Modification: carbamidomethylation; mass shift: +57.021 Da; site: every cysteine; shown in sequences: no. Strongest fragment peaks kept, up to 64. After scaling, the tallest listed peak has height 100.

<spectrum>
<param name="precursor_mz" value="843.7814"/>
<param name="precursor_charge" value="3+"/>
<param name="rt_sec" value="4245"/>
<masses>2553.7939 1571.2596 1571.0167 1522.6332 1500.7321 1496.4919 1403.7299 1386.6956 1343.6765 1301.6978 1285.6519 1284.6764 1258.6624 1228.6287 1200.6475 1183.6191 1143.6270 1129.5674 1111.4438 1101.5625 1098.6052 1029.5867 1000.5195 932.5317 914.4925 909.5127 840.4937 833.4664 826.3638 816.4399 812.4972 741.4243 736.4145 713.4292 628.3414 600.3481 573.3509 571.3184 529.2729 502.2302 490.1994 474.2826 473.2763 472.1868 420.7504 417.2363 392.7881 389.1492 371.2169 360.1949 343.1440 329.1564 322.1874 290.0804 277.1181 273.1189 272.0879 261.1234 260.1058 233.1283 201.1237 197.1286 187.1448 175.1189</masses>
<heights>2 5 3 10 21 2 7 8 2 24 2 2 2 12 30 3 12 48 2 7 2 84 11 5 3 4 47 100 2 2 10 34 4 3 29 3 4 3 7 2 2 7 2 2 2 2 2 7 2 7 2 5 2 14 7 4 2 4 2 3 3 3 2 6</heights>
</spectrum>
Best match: RGDTVVLVCEVTGNPVPYVIWR
Confidence in the match: high, 99%
PTMs: only the fixed ones | Error: +0.6 ppm | Bond coverage: 17 of 21
What each peak is:
ion	m/z
y6	833.4664
y8	1029.5867
b10	1129.5674
b8	840.4937
b7	741.4243
y10	1200.6475
b6	628.3414
y11	1301.6978
b14	1500.7321
int CE	290.0804
y9	1143.6270
b11	1228.6287
b9	1000.5195
a8	812.4972
b13	1386.6956
y3	474.2826
int VCE	389.1492
y5-NH3²⁺	360.1949
b5	529.2729
y1	175.1189
b3	329.1564
y7	932.5317
y4	573.3509
int TGN	273.1189
y5	736.4145
int PY	261.1234
y10-NH3	1183.6191
int TV	201.1237
a7	713.4292
a6	600.3481
int PV	197.1286
int PY-CO	233.1283
y11-NH3	1284.6764
y6-NH3	816.4399
int PYVI	473.2763
b8²⁺	420.7504
int LVCE	502.2302
b7²⁺	371.2169
int CEVT	490.1994
int VC	260.1058
y6²⁺	417.2363

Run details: Species of origin: Schistosoma mansoni. Digestion was done with trypsin.